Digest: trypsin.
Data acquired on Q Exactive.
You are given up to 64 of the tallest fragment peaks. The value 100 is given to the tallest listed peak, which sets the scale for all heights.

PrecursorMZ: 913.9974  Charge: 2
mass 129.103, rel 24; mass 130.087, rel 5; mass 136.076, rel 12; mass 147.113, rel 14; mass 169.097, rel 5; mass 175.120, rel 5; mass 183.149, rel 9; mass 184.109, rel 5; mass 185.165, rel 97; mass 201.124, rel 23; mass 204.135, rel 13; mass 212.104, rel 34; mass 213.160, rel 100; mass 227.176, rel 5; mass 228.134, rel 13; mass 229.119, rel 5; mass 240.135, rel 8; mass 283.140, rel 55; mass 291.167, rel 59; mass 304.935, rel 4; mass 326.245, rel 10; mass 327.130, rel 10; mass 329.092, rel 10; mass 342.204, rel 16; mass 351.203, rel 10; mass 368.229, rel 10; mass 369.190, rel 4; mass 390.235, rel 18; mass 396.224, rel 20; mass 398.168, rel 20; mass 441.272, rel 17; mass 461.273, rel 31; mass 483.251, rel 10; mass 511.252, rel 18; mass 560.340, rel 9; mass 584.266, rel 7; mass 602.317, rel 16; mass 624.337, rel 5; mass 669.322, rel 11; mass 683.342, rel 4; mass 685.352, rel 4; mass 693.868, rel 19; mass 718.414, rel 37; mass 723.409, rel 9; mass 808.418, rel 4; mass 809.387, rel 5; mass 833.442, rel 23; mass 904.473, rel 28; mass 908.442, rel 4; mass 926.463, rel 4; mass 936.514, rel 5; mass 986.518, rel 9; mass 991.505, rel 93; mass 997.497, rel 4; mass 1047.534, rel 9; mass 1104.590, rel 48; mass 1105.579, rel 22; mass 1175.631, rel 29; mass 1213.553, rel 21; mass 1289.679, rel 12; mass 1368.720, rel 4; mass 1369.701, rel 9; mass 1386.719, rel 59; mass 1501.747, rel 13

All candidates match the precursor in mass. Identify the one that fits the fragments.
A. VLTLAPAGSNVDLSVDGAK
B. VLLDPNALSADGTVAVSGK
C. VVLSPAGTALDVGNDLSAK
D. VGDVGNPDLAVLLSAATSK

B, peptide VLLDPNALSADGTVAVSGK. b and y ions matched: 2 for A, 20 for B, 2 for C and 1 for D.

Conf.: confident
Marked peaks: 213.160 [b2] | 185.165 [a2] | 991.505 [y11] | 291.167 [y3] | 1386.719 [y15] | 283.140 [PNA internal] | 1104.590 [y12] | 718.414 [y8] | 212.104 [PN internal] | 461.273 [y5] | 1175.631 [y13] | 904.473 [y10] | 129.103 [y1-H2O] | 201.124 [LS internal] | 833.442 [y9] | 396.224 [PNAL internal] | 398.168 [DPNA internal] | 693.868 [y15(2+)] | 390.235 [y4] | 441.272 [b4] | 342.204 [LLD internal] | 147.113 [y1] | 204.135 [y2] | 1501.747 [y16] | 1289.679 [y14] | 327.130 [DPN internal] | 326.245 [b3] | 723.409 [b7] | 1369.701 [y15-NH3] | 560.340 [y6] | 227.176 [LL internal] | 130.087 [y1-NH3] | 229.119 [LD internal] | 184.109 [PN-CO internal] | 685.352 [y15-NH3(2+)] | 1368.720 [y15-H2O]